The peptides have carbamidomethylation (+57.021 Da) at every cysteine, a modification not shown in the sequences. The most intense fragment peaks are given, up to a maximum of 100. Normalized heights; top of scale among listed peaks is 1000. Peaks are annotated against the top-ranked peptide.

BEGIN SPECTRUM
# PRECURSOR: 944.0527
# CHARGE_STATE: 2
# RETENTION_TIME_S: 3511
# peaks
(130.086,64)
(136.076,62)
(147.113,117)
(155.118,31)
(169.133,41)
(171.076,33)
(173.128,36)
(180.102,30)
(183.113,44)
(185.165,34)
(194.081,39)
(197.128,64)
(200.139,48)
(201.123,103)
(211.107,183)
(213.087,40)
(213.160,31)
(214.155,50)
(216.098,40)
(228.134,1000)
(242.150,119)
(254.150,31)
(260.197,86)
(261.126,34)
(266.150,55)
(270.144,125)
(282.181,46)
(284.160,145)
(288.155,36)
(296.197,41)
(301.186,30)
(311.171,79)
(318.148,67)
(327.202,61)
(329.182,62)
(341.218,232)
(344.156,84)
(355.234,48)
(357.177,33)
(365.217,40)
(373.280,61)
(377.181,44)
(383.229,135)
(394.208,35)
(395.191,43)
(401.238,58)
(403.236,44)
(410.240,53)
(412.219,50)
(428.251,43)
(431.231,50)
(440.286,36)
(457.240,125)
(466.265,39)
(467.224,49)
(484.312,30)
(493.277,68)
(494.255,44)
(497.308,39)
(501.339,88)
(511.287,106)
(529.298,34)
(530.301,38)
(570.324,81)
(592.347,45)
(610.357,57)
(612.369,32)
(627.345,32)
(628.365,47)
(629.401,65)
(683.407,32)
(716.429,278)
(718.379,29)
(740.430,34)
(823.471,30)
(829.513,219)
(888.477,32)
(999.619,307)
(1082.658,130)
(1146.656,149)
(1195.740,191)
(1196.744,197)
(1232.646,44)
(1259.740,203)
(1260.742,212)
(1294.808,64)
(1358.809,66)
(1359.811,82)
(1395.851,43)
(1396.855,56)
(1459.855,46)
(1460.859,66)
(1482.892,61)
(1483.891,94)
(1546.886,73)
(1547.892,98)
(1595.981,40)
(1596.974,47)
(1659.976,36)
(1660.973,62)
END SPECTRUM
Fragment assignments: y1 at 147.113, y2 at 260.197, y3 at 373.280, y4 at 501.339, y5 at 629.401, y6 at 716.429, y7 at 829.513, y9 at 999.619, y10 at 1146.656, y11 at 1259.740, y12 at 1358.809, y13 at 1459.855, y14 at 1546.886, y15 at 1659.976, b2 at 228.134, b3 at 341.218, b4 at 428.251, b5 at 529.298, b6 at 628.365, b8 at 888.477, y1-NH3 at 130.086, y4-NH3 at 484.312, y5-NH3 at 612.369, y10-CH4SO at 1082.658, y11-CH4SO at 1195.740, y12-CH4SO at 1294.808, y13-CH4SO at 1395.851, y14-CH4SO at 1482.892, y15-CH4SO at 1595.981, b2-NH3 at 211.107, b4-H2O at 410.240, b5-H2O at 511.287, b6-H2O at 610.357, a2 at 200.139, internal LS-CO at 173.128, internal LS-H2O at 183.113, internal VL-CO at 185.165, internal LS at 201.123, internal VL at 213.160, internal QL-CO at 214.155, internal SQ at 216.098, internal QL at 242.150, internal LM[+15.9949] at 261.126, internal STV-H2O at 270.144, internal STV at 288.155, internal QLS-H2O at 311.171, internal LM[+15.9949]G at 318.148, internal QLS at 329.182, internal SQQ at 344.156, internal QLI at 355.234, internal LSTV at 401.238, internal LM[+15.9949]GI at 431.231, internal ISQQ at 457.240, y11-CH4SO 13C at 1196.744, y11 13C at 1260.742, y12 13C at 1359.811, y13-CH4SO 13C at 1396.855, y13 13C at 1460.859, y14-CH4SO 13C at 1483.891, y14 13C at 1547.892, y15-CH4SO 13C at 1596.974, y15 13C at 1660.973
Leading candidate: VQLSTVLM[+15.9949]GIISQQLIK, near certain
Molecular formula: C84H151N21O25S
Calculated monoisotopic mass: 1886.0911 Da
Error: -0.1 ppm
Explained intensity: 78%
Bond coverage: 14 of 16
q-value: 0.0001
Organism: Acetivibrio thermocellus
Order not fixed by the main ion series: V1-Q2, G9-I10

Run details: The sample: organism: SEM1b microbial consortium (Ruminiclostridium thermocellum, Coprothermobacter proteolyticus, Methanothermobacter thermautotrophicus and others); material: cells from culture; medium: spruce cellulose medium; time: 13 h. Digested with trypsin. The spectra come from Q Exactive, and fragmentation was by HCD.